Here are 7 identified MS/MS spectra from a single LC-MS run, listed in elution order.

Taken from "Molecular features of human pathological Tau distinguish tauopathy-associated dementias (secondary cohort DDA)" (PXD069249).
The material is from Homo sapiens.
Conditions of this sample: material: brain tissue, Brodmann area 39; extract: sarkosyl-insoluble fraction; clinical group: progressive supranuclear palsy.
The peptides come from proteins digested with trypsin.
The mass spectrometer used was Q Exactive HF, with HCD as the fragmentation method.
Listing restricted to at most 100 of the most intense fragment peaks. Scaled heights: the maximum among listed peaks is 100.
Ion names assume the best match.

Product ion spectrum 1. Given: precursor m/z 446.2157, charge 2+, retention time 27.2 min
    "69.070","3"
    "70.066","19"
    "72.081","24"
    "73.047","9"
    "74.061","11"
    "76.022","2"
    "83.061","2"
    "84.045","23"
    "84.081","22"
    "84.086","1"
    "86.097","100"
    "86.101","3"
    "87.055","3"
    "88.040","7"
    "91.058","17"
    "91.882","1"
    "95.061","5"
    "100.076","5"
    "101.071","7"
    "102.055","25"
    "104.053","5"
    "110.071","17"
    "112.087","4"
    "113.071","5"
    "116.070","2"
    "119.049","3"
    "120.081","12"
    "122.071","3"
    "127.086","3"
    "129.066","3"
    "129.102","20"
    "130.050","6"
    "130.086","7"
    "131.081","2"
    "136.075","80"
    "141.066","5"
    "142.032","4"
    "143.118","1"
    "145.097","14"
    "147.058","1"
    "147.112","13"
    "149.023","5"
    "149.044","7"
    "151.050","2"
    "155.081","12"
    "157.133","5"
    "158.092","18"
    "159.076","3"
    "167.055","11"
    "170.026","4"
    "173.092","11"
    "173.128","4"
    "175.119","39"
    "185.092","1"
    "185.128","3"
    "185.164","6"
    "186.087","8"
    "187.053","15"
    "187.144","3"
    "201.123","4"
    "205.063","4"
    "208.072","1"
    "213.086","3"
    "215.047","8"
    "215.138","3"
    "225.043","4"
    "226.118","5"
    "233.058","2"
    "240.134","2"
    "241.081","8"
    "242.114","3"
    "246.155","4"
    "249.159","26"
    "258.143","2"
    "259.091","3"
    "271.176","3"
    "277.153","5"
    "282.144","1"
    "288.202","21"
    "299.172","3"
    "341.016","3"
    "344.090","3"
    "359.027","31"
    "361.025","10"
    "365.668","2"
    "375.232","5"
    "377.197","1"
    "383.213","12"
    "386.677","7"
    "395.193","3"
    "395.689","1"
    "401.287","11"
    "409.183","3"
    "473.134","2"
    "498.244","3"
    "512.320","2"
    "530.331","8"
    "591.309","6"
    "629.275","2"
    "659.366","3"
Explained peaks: y1 +R 175.119; y2 +I 288.202; y3 +I 401.287; y4 +E 530.331; y5 +E 659.366; b2 +EC 233.058; y1-NH3 158.092; y2-NH3 271.176; y4-H2O 512.320; b2-H2O 215.047; b3-H2O 344.090; b4-H2O 473.134; a1 102.055; a2 205.063; E-H2O immonium 84.045; L/I immonium 86.097; R-NH3 immonium 112.087
Hits: {"ECEEIIR": "98%"}
Monoisotopic mass: 890.4168 Da | Share of listed intensity explained: 31% | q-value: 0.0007

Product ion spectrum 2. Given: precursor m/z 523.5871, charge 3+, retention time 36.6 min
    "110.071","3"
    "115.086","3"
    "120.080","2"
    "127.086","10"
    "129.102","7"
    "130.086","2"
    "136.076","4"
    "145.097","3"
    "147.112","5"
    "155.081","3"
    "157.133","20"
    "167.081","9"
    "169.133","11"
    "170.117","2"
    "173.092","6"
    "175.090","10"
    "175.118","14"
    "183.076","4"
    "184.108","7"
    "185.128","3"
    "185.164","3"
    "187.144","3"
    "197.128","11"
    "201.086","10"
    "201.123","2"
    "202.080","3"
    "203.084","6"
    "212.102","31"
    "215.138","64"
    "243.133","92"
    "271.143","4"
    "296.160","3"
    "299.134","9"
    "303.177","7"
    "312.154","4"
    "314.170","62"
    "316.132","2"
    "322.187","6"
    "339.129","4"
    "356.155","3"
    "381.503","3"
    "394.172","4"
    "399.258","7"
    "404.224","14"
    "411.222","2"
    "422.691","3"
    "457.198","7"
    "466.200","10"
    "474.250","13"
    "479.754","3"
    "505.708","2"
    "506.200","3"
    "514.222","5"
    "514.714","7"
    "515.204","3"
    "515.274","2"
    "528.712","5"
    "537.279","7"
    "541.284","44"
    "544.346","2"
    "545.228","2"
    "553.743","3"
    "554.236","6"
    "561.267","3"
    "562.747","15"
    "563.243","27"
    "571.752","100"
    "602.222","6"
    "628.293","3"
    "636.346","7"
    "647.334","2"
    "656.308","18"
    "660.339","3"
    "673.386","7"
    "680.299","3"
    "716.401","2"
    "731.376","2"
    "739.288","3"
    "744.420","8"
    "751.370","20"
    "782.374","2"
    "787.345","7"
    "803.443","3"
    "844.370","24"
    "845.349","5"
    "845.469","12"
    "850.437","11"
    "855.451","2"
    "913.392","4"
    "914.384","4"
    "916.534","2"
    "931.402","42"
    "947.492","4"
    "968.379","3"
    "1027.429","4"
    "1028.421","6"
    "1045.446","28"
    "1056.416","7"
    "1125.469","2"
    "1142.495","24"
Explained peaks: y1 +R 175.118; y2 +Q 303.177; y3 +T 404.224; y4 +H 541.284; y4 2+ 271.143; y5 +D 656.308; y6 +M 787.345; y7 +G 844.370; y7 2+ 422.691; y8 +S 931.402; y8 2+ 466.200; y9 +N 1045.446; y10 +P 1142.495; y10 2+ 571.752; y11 2+ +I 628.293; b2 +LE 243.133; b3 +A 314.170; y8-H2O 913.392; y8-NH3 914.384; y8-H2O 2+ 457.198; y9-H2O 1027.429; y9-NH3 1028.421; y9-H2O 2+ 514.222; y9-NH3 2+ 514.714; y10-NH3 1125.469; y10-H2O 2+ 562.747; y10-NH3 2+ 563.243; b3-H2O 296.160; a2 215.138; int AI-CO 157.133; int EA-CO 173.092; int EA-H2O 183.076; int PN-CO 184.108; int AI 185.128; int EA 201.086; int NS 202.080; int PN 212.102; int PNS 299.134; int PNSG 356.155; int EAIP 411.222; int PNSGMD 602.222; H immonium 110.071
Hits: {"LEAIPNSGMDHTQR": "99%"}
Monoisotopic mass: 1567.7413 Da | Share of listed intensity explained: 72% | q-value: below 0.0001

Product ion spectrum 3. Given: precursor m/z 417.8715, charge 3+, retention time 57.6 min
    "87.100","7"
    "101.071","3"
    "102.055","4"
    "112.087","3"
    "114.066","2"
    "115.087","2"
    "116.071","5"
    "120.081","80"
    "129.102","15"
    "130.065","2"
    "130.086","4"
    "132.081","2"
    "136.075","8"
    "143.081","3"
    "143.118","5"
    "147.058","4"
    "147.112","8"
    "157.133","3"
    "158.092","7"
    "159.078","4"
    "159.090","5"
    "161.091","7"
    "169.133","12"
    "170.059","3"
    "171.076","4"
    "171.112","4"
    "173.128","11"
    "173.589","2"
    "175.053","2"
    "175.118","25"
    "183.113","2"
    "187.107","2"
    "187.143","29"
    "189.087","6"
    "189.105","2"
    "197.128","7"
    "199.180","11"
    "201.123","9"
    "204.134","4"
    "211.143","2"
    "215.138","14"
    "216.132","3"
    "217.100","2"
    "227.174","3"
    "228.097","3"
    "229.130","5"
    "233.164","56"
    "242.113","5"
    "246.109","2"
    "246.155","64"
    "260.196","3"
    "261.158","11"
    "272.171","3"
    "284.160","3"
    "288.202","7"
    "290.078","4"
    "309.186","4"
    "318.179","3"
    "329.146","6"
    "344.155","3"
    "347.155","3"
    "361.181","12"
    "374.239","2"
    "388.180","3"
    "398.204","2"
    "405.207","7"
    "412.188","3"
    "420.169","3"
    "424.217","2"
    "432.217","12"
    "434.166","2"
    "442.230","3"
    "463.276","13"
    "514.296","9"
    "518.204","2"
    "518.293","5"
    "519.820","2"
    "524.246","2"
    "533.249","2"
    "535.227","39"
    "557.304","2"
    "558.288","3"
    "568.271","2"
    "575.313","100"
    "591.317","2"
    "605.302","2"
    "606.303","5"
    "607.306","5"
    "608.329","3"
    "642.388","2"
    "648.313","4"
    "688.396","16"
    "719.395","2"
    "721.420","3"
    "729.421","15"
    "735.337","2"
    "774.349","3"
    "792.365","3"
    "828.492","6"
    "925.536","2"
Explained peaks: y1 +R 175.118; y2 +A 246.155; y3 +D 361.181; y4 +A 432.217; y5 +C 535.227; y6 +L 648.313; y7 +S 735.337; y8 +G 792.365; b2 +TS 189.087; b4 +AS 347.155; y1-NH3 158.092; y2-NH3 229.130; y3-NH3 344.155; y5-NH3 518.204; y8-H2O 774.349; b2-H2O 171.076; b3-H2O 242.113; b4-H2O 329.146; b5-H2O 442.230; a2 161.091; int SAS-H2O 228.097; int SAS 246.109; int CAD 290.078; R-NH3 immonium 112.087
Hits: {"TSASIGSLCADAR": "99%"}
Monoisotopic mass: 1250.5925 Da | Share of listed intensity explained: 27% | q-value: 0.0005
Probably mixed in: FLGLTER [z=2] - b2 261.158; b3 318.179; y3 405.207; y4 518.293; y5 575.313; y6 688.396

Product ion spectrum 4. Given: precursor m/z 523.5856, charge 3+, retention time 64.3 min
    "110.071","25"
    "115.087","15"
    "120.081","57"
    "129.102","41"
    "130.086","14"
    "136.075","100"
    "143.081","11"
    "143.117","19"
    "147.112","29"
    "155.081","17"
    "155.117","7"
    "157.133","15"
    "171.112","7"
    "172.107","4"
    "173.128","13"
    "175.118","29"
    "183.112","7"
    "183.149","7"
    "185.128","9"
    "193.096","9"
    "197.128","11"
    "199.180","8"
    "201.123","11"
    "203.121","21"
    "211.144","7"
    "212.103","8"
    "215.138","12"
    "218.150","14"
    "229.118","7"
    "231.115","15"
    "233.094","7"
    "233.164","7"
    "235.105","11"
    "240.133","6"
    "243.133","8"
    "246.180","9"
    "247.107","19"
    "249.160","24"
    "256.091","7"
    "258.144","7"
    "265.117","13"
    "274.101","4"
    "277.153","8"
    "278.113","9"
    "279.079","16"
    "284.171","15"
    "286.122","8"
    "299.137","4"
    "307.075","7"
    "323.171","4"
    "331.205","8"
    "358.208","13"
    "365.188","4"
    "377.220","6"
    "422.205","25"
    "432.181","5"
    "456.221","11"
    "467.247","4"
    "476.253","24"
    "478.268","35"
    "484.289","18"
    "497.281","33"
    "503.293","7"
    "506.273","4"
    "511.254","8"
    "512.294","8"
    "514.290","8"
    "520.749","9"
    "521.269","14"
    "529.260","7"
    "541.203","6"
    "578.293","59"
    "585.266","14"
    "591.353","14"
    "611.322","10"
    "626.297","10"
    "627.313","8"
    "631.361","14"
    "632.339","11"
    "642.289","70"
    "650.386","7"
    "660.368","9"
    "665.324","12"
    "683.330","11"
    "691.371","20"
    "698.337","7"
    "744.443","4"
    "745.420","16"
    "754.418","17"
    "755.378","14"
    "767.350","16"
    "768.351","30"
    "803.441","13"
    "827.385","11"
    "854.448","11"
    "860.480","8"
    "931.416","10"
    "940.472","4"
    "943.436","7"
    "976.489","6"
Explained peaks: y1 +K 147.112; y2 +A 218.150; y3 +M(ox) 365.188; y4 +G 422.205; y5 +Y 585.266; y6 +G 642.289; y7 +I 755.378; y9 +GM 943.436; y10 2+ +P 520.749; b2 +AA 143.081; b6 529.260; b8 +PG 683.330; y1-H2O 129.102; y1-NH3 130.086; y2-NH3 201.123; y4-CH4SO 358.208; y5-CH4SO 521.269; y6-CH4SO 578.293; y7-CH4SO 691.371; y10-CH4SO 976.489; b6-H2O 511.254; b8-H2O 665.324; a2 115.087; int DGT-H2O 256.091; int DGT 274.101; int GYG 278.113; int PGM 286.122; Y immonium 136.075
Hits: {"AALDGTPGMIGYGM(ox)AK": "99%"}
Monoisotopic mass: 1567.7375 Da | Share of listed intensity explained: 39% | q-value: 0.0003

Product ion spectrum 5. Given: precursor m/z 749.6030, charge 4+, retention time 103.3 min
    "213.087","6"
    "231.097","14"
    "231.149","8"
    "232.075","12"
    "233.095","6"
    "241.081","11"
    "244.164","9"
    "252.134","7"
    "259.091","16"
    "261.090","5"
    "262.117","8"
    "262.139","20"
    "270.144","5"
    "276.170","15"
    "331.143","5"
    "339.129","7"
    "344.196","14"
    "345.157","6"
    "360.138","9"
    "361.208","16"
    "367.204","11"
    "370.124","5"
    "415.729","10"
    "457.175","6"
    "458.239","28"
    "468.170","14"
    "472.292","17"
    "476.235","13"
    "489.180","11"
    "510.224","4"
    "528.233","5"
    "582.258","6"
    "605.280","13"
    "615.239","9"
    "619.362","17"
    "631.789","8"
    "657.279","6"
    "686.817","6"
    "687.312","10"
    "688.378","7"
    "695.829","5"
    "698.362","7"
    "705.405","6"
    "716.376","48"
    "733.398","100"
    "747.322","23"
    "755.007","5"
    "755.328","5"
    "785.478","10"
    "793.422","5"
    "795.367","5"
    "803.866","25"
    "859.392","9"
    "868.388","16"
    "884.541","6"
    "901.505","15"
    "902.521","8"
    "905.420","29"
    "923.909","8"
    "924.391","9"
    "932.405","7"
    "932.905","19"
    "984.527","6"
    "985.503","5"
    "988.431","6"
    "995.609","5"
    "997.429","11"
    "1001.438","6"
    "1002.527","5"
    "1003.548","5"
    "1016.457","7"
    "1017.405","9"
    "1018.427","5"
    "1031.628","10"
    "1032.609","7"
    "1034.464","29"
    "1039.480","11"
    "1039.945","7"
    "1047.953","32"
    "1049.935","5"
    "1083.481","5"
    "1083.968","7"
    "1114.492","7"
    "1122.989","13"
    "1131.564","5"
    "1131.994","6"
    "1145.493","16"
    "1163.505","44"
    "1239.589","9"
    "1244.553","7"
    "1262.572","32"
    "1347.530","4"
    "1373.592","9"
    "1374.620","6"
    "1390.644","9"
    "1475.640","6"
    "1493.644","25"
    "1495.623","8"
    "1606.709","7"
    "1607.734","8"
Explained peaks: y2 +DK 262.139; y3 +V 361.208; y4 +D 476.235; y5 +E 605.280; y8 +GDK 905.420; y9 +E 1034.464; y10 +E 1163.505; y10 2+ 582.258; y11 +V 1262.572; y11 2+ 631.789; y12 +Q 1390.644; y12 2+ 695.829; y13 +C 1493.644; y13 2+ 747.322; y14 +L 1606.709; y14 2+ 803.866; y15 2+ +E 868.388; y16 2+ +E 932.905; y17 2+ +E 997.429; y18 2+ +T 1047.953; y19 2+ +A 1083.481; y20 3+ +P 755.007; b2 +KF 276.170; b4 +PV 472.292; b5 +F 619.362; b6 +N 733.398; b6 2+ 367.204; b7 2+ +P 415.729; b8 +A 901.505; b9 +T 1002.527; b10 +E 1131.564; b20 2+ 1131.994; y9-H2O 1016.457; y10-H2O 1145.493; y11-H2O 1244.553; y12-NH3 1373.592; y12-NH3 2+ 687.312; y13-H2O 1475.640; y15-H2O 2+ 859.392; y16-H2O 2+ 923.909; y16-NH3 2+ 924.391; y17-H2O 2+ 988.431; b6-NH3 716.376; b9-H2O 984.527; b9-NH3 985.503; b12-NH3 2+ 686.817; a6 705.405; int TE-H2O 213.087; int TE 231.097; int CQ 232.075; int EE-H2O 241.081; int PAT-H2O 252.134; int EE 259.091; int FN 262.117; int PAT 270.144; int CQV 331.143; int FPV 344.196; int LCQ 345.157; int TEE 360.138; int PVFN 458.239; int TEEE 489.180; int PATEE 528.233
Hits: {"KFPVFNPATEEELCQVEEGDKEDVDK": "99%"}
Monoisotopic mass: 2994.3804 Da | Share of listed intensity explained: 77% | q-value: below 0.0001

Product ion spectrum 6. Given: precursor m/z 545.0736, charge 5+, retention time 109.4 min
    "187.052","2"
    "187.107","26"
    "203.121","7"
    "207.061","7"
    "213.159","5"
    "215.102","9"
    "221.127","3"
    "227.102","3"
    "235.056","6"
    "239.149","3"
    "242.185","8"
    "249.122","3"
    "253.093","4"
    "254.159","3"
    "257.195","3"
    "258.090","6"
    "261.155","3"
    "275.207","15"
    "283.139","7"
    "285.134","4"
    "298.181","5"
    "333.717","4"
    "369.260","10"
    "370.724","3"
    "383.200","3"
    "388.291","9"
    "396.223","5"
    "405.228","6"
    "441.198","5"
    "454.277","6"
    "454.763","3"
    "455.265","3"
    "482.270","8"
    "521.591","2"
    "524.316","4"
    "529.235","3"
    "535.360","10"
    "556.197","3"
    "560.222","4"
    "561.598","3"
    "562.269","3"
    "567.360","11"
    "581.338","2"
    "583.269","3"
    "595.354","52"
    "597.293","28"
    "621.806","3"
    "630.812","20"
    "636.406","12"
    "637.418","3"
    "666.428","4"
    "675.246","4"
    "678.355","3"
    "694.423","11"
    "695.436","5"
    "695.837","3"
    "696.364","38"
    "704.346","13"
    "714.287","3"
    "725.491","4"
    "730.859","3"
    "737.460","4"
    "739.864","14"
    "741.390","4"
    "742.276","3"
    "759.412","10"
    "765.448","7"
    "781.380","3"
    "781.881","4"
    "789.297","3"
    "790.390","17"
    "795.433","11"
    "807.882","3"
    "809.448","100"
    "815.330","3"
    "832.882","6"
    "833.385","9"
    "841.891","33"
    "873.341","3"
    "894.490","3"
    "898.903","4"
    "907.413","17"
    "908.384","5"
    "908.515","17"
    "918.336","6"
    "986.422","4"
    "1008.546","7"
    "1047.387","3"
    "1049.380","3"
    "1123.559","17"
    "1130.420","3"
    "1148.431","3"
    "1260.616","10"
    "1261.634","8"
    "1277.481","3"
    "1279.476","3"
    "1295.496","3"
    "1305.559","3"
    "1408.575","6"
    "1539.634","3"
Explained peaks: y2 +KK 275.207; y3 +L 388.291; y4 +F 535.360; y5 +T 636.406; y6 +E 765.448; y7 +E 894.490; y9 +DN 1123.559; y10 +H 1260.616; y10 2+ 630.812; y11 2+ +F 704.346; y12 2+ +A 739.864; y13 2+ +T 790.390; y14 2+ +C 841.891; y14 3+ 561.598; y15 2+ +M 907.413; b2 +LV 213.159; b3 +R 369.260; b5 +PE 595.354; b5 2+ 298.181; b6 +V 694.423; b7 +D 809.448; b7 2+ 405.228; b8 +V 908.515; b8 2+ 454.763; y2-H2O 257.195; y10-H2O 2+ 621.806; y11-NH3 2+ 695.837; y12-H2O 2+ 730.859; y13-H2O 2+ 781.380; y13-NH3 2+ 781.881; y14-H2O 2+ 832.882; y14-NH3 2+ 833.385; y15-NH3 2+ 898.903; b7-H2O 2+ 396.223; a5 567.360; a6 666.428; int VD-CO 187.107; int MC-CO 207.061; int VD 215.102; int TF-CO 221.127; int PE 227.102; int MC 235.056; int LK 242.185; int TF 249.122; int HD 253.093; int RP 254.159; int FH 285.134; int RPE 383.200; int PEVD 441.198; int VRPE 482.270; b8 2+ iso1 455.265
Hits: {"LVRPEVDVMCTAFHDNEETFLKK": "99%"}
Monoisotopic mass: 2720.3302 Da | Share of listed intensity explained: 69% | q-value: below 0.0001

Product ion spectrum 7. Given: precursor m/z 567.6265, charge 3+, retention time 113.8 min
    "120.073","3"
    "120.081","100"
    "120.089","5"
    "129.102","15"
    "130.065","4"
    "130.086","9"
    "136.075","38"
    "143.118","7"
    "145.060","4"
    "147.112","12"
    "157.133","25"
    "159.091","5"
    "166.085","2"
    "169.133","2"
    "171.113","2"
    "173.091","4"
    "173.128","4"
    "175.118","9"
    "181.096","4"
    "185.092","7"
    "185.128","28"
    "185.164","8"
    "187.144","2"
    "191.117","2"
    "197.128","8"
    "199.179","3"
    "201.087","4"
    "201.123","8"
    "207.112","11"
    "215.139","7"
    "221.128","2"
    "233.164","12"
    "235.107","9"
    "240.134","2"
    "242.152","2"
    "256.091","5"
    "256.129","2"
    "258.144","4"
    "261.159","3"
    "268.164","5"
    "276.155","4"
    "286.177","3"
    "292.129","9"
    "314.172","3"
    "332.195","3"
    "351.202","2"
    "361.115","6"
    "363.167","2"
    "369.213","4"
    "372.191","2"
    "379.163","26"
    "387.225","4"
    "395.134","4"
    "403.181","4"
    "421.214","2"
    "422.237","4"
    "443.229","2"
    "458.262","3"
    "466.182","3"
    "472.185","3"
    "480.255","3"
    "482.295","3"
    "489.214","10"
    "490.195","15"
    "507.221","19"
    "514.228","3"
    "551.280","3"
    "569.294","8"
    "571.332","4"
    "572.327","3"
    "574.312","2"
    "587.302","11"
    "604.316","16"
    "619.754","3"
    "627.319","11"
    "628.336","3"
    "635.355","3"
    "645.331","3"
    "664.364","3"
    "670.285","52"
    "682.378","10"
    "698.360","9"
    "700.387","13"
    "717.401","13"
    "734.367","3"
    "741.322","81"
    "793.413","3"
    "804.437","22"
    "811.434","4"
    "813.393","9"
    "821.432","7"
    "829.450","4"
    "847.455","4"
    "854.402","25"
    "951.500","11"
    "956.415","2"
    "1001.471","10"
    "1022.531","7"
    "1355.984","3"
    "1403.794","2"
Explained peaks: y1 +K 147.112; y2 +E 276.155; y3 +C 379.163; y4 +Q 507.221; y5 +Y 670.285; y6 +A 741.322; y7 +L 854.402; y8 +F 1001.471; b2 +LA 185.128; b7 700.387; b8 +F 847.455; y1-H2O 129.102; y1-NH3 130.086; y2-H2O 258.144; y4-H2O 489.214; y4-NH3 490.195; b5-H2O 482.295; b7-H2O 682.378; b8-H2O 829.450; a2 157.133; int TA 173.091; int LT-CO 187.144; int LT-H2O 197.128; int AE 201.087; int AY-CO 207.112; int LT 215.139; int FL-CO 233.164; int AY 235.107; int FL 261.159; int ALT-H2O 268.164; int ALT 286.177; int YQ 292.129; int FLA 332.195; int QCE 361.115; int AYQ 363.167; int ALTT 387.225; int YQC 395.134; int TTAE 403.181; F immonium 120.081; Y immonium 136.075
Hits: {"LALTTAEFLAYQCEK": "90%"}
Monoisotopic mass: 1699.8491 Da | Share of listed intensity explained: 67% | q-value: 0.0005